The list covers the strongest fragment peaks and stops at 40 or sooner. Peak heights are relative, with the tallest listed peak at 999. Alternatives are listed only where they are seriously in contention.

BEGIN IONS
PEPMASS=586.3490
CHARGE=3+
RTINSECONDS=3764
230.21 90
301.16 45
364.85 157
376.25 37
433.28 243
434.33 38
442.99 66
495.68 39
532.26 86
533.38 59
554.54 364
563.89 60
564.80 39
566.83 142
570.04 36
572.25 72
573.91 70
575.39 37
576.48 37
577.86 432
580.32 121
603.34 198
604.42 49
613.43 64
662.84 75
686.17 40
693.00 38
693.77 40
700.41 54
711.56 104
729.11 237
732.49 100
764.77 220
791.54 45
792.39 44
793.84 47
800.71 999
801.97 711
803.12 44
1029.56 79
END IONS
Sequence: (+229.16)-AAAERPSIEAVGK(+229.16) (confident)
Monoisotopic mass: 1756.0249 Da
Matched intensity: 37%
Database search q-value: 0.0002
Explained peaks: [(577.86, "b9++"), (433.28, "y2"), (729.11, "y12++"), (603.34, "y4"), (364.85, "b5++"), (580.32, "prec-H2O+++"), (732.49, "y5"), (532.26, "y3"), (1029.56, "y8"), (662.84, "b11++"), (572.25, "b4"), (613.43, "b10++"), (700.41, "a5"), (301.16, "b1"), (434.33, "y2 isotope"), (376.25, "y1")]

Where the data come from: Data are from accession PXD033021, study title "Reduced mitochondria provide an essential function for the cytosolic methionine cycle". The biological material was derived from Paratrimastix pyriformis. Sample conditions: material: cells; tmt channels: differential centrifugation subcellular fractions (LOPIT). Protein cleavage by trypsin. Acquisition: CID on Orbitrap Fusion. Fragment m/z values are accurate only to about 0.5.